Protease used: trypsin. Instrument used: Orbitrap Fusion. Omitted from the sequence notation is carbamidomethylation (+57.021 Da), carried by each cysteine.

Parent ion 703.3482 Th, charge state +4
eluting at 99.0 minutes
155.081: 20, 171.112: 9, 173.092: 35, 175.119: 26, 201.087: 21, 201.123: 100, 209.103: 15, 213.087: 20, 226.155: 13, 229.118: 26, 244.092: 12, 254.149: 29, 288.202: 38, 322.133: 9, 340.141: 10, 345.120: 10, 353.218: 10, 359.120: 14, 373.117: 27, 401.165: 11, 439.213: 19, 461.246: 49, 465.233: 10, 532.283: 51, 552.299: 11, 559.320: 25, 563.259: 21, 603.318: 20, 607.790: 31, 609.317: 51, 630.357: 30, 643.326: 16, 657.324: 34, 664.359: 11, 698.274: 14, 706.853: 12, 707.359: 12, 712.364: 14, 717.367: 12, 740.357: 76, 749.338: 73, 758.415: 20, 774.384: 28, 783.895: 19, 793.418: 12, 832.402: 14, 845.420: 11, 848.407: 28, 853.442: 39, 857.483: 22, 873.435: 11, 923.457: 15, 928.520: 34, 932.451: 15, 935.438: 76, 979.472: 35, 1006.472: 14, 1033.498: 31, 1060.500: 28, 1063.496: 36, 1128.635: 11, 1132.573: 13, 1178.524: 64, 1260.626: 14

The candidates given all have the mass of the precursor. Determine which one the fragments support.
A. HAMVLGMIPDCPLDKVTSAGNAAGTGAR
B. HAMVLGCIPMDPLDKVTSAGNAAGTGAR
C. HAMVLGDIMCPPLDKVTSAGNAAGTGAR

Answer: A (HAMVLGMIPDCPLDKVTSAGNAAGTGAR). Matched b and y ions per candidate: 20 for A, 17 for B and 16 for C.

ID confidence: 0.99
Matched peaks: y1+ = 175.119; b2+ = 209.103; b3-H2O+ = 322.133; b3+ = 340.141; int(PDC) = 373.117; b4+ = 439.213; y5+ = 461.246; y6+ = 532.283; b5+ = 552.299; y7+ = 603.318; b6+ = 609.317; a7+ = 712.364; y8+ = 717.367; b7+ = 740.357; y9+ = 774.384; y17++ = 793.418; y10+ = 845.420; b8+ = 853.442; y18++ = 873.435; y11+ = 932.451; y20++ = 979.472; y12+ = 1033.498; y13+ = 1132.573
Likely also present: DIDGASVWCDIR/2 at m/z 703.82, with b2+ = 229.118; y2+ = 288.202; b4+ = 401.165; y4+ = 563.259; y5+ = 749.338; y6+ = 848.407; y7+ = 935.438; y8+ = 1006.472; y9+ = 1063.496; y10+ = 1178.524